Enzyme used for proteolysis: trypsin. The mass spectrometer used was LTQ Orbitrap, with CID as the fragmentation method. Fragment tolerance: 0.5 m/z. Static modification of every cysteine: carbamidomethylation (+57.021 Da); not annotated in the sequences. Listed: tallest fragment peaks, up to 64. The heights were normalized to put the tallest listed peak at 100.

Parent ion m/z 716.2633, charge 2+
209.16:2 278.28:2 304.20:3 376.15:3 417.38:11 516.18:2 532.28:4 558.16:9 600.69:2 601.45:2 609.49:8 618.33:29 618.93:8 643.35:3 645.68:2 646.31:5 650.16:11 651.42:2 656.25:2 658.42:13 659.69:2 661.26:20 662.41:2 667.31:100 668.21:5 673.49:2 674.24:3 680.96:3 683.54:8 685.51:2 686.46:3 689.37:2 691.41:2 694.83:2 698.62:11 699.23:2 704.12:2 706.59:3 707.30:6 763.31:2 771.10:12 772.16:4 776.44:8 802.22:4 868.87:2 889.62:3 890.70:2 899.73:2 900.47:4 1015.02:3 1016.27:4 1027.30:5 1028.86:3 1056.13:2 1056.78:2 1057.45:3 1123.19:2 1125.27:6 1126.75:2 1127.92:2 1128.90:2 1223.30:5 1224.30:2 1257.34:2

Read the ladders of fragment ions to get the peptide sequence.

Precursor m/z 716.2633, charge 2+, neutral mass 1430.512 Da.

y series (read from the C-terminus; start 19.018, water plus a proton):
y2 304.20: +285.18 = possibly E + R, or V + W
y3 417.38: +113.18 = L/I
y4 532.28: +114.90 = D
y5 661.26: +128.98 = E
y6 776.44: +115.18 = D
y7 889.62: +113.18 = L/I
y(n) 1223.30: +333.68 = a gap, not read here
Step from the last y ion to MH+: 208.22 = possibly A + H

b fragments, read from the N-terminus, starting with one proton (1.007):
b2 209.16: +208.15 = possibly A + H
b(n) 376.15: +166.99 = a gap, not read here
b(n) 656.25: +280.10 = a gap, not read here
b(n) 771.10: +114.85 = D
b(n) 900.47: +129.37 = E
b(n) 1257.34: +356.87 = a gap, not read here
From the final b ion to the full peptide (MH+, water subtracted): 156.17 = R

b 376.15 plus y 889.62 differs from the neutral mass plus two protons by 166.76 = a gap, not read here
b 1257.34 plus y 304.20 differs from the neutral mass plus two protons by 129.01 = E

These singly charged ions give only part of the sequence: <gap 208.15><gap 166.99><gap 166.76>LDEDLER. Mass does not tell L from I, so L stands for either.

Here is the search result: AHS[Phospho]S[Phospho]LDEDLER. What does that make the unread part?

- AH: calculated 208.096, observed 208.15
- S[Phospho]: calculated 166.998, observed 166.99
- S[Phospho]: calculated 166.998, observed 166.76
Its calculated mass is 1430.512 Da, and the precursor gives 1430.512.

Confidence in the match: 99%
Matched peaks: 209.16 = b2, 278.28 = b3-H3PO4, 304.20 = y2, 376.15 = b3, 417.38 = y3, 532.28 = y4, 558.16 = b5-H3PO4, 643.35 = y5-H2O, 656.25 = b5, 661.26 = y5, 662.41 = y5 13C, 667.31 = prec-H3PO4^2, 680.96 = y10^2, 707.30 = prec-H2O^2, 771.10 = b6, 772.16 = b6 13C, 776.44 = y6, 802.22 = b7-H3PO4, 889.62 = y7, 900.47 = b7, 1223.30 = y9, 1224.30 = y9 13C, 1257.34 = b10